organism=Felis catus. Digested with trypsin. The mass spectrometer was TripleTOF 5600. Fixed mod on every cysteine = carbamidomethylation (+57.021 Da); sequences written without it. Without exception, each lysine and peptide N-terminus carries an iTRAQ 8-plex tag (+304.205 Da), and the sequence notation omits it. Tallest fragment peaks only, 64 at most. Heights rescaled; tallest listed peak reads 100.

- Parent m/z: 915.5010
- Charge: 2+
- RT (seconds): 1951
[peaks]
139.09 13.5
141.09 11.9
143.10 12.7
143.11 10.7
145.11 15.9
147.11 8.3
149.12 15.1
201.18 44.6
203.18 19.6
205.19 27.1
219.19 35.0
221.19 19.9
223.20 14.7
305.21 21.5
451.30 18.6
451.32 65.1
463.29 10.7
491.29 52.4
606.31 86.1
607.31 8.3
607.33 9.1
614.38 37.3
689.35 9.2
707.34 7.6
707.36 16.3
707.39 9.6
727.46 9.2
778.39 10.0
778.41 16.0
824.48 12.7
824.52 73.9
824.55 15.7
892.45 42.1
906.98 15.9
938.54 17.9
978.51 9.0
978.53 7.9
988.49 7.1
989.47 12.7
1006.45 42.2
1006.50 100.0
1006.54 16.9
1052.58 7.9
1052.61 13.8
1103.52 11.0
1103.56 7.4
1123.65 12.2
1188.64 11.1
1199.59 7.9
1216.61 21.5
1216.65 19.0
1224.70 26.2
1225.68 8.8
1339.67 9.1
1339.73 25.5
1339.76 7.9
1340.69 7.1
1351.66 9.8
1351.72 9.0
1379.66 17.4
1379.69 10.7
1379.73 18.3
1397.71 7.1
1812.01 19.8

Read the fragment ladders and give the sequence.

Precursor (2+) at m/z 915.5010: neutral mass 1828.987 Da.

The y ladder begins at 19.018 (water plus a proton) and is read from the C-terminus:
y1 451.32: +432.30 = K(+304.21)
y2 614.38: +163.06 = Y
y3 727.46: +113.08 = L/I
y4 824.52: +97.06 = P
y6 1052.61: +228.09 = tentatively M + P, or N + N, order unknown
y7 1123.65: +71.04 = A
y8 1224.70: +101.05 = T
y9 1339.73: +115.03 = D
Final y -> MH+: 490.26 = W with the terminal +304.21

Beginning at a proton (1.007), read the b ions from the N-terminus:
b1 491.29: +490.28 = W with the terminal +304.21
b2 606.31: +115.02 = D
b3 707.36: +101.05 = T
b4 778.41: +71.05 = A
b5 892.45: +114.04 = N
b6 1006.50: +114.05 = N
b7 1103.56: +97.06 = P
b9 1379.69: +276.13 = tentatively E + F, or L/I + Y, order unknown
Spacing between the final b ion and MH+ minus water: 432.29 = K(+304.21)

The match is the peptide WDTANNPLYK. Its calculated mass is 1828.993 Da. The masses do not tell L from I, so that choice is not read from the ladders.

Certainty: very strong
Peak identities:
- y1, 451.32
- y2, 614.38
- y3, 727.46
- y4, 824.52
- y5, 938.54
- y6, 1052.61
- y7, 1123.65
- y8, 1224.70
- y9, 1339.73
- b1, 491.29
- b2, 606.31
- b3, 707.36
- b4, 778.41
- b5, 892.45
- b6, 1006.50
- b7, 1103.56
- b8, 1216.61
- b9, 1379.69
- b3-18, 689.35
- b6-18, 988.49
- b6-17, 989.47
- b8-17, 1199.59
- a8, 1188.64
- precursor-17^2, 906.98